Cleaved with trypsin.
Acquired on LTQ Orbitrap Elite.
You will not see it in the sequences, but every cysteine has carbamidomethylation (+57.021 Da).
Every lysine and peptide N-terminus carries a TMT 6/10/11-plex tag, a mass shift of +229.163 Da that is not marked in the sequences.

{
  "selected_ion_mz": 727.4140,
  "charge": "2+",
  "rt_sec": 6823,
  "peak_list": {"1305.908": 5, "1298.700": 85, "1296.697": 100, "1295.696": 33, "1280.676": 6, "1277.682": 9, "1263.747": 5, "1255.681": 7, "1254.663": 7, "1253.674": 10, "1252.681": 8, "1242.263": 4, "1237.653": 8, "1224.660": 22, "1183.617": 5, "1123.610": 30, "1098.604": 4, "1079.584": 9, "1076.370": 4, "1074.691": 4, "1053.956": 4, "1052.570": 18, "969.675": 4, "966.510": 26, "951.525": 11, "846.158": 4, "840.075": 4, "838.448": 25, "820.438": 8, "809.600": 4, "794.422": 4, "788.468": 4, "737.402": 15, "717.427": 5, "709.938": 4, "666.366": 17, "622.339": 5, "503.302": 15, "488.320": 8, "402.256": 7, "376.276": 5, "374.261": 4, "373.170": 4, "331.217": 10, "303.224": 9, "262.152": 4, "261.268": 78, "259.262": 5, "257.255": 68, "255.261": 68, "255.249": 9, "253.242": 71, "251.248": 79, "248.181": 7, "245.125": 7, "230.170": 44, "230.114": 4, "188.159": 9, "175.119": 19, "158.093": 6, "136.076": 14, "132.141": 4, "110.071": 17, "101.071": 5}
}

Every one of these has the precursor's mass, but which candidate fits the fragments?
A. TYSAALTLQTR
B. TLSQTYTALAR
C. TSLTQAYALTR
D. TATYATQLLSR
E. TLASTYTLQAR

Which one? D, TATYATQLLSR. Matched b and y ion counts: 3 for A, 3 for B, 3 for C, 16 for D and 3 for E.

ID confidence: 0.99
Annotated peaks:
| m/z | ion |
|---|---|
| 101.071 | imm Q |
| 136.076 | imm Y |
| 158.093 | y1-NH3 |
| 175.119 | y1 |
| 230.170 | tag ion |
| 245.125 | y2-NH3 |
| 262.152 | y2 |
| 303.224 | a1 |
| 331.217 | b1 |
| 374.261 | a2 |
| 402.256 | b2 |
| 488.320 | y4 |
| 503.302 | b3 |
| 666.366 | b4 |
| 717.427 | y6 |
| 737.402 | b5 |
| 788.468 | y7 |
| 820.438 | b6-H2O |
| 838.448 | b6 |
| 951.525 | y8 |
| 966.510 | b7 |
| 1052.570 | y9 |
| 1079.584 | b8 |
| 1123.610 | y10 |